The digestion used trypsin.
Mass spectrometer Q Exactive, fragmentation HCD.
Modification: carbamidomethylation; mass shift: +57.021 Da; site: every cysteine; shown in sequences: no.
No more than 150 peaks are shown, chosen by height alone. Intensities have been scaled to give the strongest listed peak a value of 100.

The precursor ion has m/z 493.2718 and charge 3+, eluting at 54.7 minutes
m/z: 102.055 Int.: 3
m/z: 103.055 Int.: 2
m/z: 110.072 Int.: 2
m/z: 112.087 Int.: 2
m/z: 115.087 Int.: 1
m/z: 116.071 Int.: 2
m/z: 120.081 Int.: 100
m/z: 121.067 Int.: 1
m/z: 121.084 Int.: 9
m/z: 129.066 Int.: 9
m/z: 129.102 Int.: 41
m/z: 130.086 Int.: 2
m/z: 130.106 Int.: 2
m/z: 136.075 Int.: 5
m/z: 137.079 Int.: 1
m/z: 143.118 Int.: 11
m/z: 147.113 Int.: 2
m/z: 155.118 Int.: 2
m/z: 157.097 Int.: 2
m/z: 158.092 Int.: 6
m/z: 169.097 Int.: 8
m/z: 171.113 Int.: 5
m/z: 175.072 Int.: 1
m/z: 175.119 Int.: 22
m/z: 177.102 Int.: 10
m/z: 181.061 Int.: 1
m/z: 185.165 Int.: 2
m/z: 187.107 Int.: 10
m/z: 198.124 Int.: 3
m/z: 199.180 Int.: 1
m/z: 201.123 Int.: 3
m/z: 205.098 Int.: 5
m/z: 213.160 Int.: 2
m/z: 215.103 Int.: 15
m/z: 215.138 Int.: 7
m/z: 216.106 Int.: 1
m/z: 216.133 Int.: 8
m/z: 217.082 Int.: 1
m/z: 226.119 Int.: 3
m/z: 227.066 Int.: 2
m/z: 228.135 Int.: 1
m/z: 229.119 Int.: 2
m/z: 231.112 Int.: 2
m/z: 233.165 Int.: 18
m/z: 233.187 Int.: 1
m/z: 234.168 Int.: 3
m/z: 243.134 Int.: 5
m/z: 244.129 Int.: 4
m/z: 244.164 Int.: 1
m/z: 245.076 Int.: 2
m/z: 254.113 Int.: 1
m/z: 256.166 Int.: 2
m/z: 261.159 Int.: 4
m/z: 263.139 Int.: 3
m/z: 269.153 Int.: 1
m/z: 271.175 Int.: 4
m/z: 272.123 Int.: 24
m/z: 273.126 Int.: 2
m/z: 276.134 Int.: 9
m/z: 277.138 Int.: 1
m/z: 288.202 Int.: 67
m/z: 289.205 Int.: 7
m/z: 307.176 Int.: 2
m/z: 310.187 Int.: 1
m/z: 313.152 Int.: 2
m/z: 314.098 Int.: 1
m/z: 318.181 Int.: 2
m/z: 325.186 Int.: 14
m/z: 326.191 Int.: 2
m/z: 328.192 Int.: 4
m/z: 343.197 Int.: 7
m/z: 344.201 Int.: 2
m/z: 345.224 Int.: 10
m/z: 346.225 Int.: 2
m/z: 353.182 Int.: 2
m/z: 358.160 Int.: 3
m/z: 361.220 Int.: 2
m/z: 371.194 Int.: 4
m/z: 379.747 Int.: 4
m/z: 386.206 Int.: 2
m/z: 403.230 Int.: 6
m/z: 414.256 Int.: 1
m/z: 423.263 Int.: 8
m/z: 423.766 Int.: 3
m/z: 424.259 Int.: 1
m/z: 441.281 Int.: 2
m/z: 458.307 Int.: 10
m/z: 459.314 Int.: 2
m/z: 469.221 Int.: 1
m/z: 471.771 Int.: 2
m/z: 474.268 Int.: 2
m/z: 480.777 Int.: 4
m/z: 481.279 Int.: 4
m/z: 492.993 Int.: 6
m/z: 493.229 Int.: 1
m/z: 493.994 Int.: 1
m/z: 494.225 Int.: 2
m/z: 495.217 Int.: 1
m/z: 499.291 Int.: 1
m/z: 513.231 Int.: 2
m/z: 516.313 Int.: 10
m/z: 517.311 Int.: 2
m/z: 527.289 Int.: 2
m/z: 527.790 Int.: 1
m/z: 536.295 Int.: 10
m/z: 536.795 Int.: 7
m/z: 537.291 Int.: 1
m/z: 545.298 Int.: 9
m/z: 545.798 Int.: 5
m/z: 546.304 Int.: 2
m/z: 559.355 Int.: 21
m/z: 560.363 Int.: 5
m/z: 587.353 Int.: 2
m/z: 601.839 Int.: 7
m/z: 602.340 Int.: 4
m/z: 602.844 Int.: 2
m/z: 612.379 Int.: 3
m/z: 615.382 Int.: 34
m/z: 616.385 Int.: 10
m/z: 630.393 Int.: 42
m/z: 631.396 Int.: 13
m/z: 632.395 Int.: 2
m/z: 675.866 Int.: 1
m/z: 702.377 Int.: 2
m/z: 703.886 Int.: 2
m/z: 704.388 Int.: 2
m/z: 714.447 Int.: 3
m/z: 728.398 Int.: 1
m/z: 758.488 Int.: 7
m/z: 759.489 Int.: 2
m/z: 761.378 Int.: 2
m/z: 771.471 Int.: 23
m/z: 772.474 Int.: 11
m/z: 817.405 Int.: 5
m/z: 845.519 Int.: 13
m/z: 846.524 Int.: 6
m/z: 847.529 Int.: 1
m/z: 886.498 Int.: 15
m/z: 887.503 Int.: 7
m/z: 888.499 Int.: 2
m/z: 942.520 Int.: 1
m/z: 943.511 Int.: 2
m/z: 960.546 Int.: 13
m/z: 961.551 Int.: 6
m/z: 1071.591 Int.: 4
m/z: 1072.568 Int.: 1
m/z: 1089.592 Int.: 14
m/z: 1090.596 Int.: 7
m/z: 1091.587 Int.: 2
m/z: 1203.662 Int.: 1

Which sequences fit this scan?
AGFIEDSKATLGLR - near certain

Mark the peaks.
imm(E) (102.055); imm(R-NH3) (112.087); imm(F) (120.081); imm(F)+i (121.084); b2 (129.066); int LG-CO (143.118); y1-NH3 (158.092); int LG (171.113); y1 (175.119); int GF-CO (177.102); int SK-H2O (198.124); int GF (205.098); int TL (215.138); int SK (216.133); int ED-CO (217.082); int ED-H2O (227.066); int FI-CO (233.165); int FI-CO+i (234.168); int IE (243.134); int ED (245.076); int FI (261.159); y2-NH3 (271.175); b3 (276.134); b3+i (277.138); y2 (288.202); y2+i (289.205); int GFI (318.181); int ATLG (343.197); int ATLG+i (344.201); y3 (345.224); y3+i (346.225); int IED (358.160); y7²⁺ (379.747); y8-H2O²⁺ (414.256); y8²⁺ (423.263); y8²⁺+i (423.766); y4-NH3 (441.281); y4 (458.307); y4+i (459.314); y9-H2O²⁺ (471.771); y9²⁺ (480.777); y9²⁺+i (481.279); y10-H2O²⁺ (536.295); y10-H2O²⁺+i (536.795); y10²⁺ (545.298); y10²⁺+i (545.798); y10²⁺+2i (546.304); y5 (559.355); y5+i (560.363); y11²⁺ (601.839); y11²⁺+i (602.340); y11²⁺+2i (602.844); y6-H2O (612.379); y6 (630.393); y6+i (631.396); y6+2i (632.395); y13²⁺ (703.886); y13²⁺+i (704.388); y7 (758.488); y7+i (759.489); y8 (845.519); y8+i (846.524); y8+2i (847.529); y9-NH3 (943.511); y9 (960.546); y9+i (961.551); y10-NH3 (1072.568); y10 (1089.592); y10+i (1090.596)

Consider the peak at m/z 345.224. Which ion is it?
The peak at m/z 345.224 is assigned to y3, which represents the last 3 residues (GLR), charge 1+.

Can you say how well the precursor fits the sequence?
Theoretical m/z = 493.2718, thus error = 0.0 ppm.